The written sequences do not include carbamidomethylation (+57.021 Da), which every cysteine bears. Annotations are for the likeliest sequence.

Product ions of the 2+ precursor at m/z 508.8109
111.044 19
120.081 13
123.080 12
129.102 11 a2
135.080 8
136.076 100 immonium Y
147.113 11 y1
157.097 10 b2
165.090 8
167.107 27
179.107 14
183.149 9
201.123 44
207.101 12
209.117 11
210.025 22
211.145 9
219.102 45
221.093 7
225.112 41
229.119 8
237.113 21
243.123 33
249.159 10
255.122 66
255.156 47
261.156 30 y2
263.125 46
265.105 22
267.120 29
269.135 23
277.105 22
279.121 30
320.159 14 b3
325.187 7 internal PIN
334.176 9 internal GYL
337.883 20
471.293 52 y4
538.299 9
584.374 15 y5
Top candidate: VGYLIPINK
Confidence: confident, 99%
Alternatives: none
Modifications: none; Calculated mass: 1015.6066 Da; Precursor mass error: +0.6 ppm; Bonds covered: 6 of 8; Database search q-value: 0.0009; Source protein: N-acetyltransferase domain-containing protein (Synpcc7942_0055, Q31S82); Position in protein: 36-44; Neutral mass: 1015.607 Da

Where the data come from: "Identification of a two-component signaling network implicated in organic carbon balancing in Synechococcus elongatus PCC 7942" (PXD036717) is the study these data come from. Derived from Synechococcus elongatus PCC 7942 = FACHB-805. The sample: strain: PCC 7942; material: cells; genotype: sucrose export strain (CscB-SPS); extract: streptavidin-enriched biotinylated proteins; comparison: ManS-APEX2 bait versus parent strain without fusion. Peptides were generated by digestion with trypsin. Instrument of acquisition: Q Exactive. Peaks come from MaxQuant's processed lists, in which most multiply charged fragments are given as 1+.